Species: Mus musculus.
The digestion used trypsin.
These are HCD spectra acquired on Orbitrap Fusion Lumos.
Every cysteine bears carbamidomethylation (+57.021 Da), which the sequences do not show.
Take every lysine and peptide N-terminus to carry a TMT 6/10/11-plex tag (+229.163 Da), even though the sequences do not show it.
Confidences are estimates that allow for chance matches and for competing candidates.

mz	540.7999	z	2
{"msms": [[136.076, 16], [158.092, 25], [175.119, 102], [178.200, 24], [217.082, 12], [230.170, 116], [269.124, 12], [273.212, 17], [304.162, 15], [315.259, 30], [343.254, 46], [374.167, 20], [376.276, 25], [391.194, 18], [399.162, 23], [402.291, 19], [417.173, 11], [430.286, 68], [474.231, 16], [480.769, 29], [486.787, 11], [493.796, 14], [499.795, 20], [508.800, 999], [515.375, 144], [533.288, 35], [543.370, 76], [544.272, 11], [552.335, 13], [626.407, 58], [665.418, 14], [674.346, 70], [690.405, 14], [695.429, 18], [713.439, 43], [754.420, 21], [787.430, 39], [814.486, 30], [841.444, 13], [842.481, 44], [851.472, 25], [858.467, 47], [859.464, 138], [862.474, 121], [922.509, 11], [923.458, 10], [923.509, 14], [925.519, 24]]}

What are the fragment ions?
175.12 y1; 304.16 y2; 391.19 y3; 343.25 b1; 430.29 b2; 543.37 b3; 690.41 b4; 158.09 y1-NH3; 374.17 y3-NH3; 474.23 y4-CH4SO; 674.35 y6-CH4SO; 626.41 b4-CH4SO; 713.44 b5-CH4SO; 842.48 b6-CH4SO; 315.26 a1; 402.29 a2; 515.38 a3; 508.80 precursor-CH4SO^2; 230.17 tag ion

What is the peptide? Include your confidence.
LSIM[Oxidation]SER (confident)

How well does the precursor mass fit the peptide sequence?
A theoretical m/z of 540.7997 puts the error at +0.4 ppm.

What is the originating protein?
Leucine-rich PPR motif-containing protein, mitochondrial (Lrpprc, Q6PB66), residues 1235 to 1241.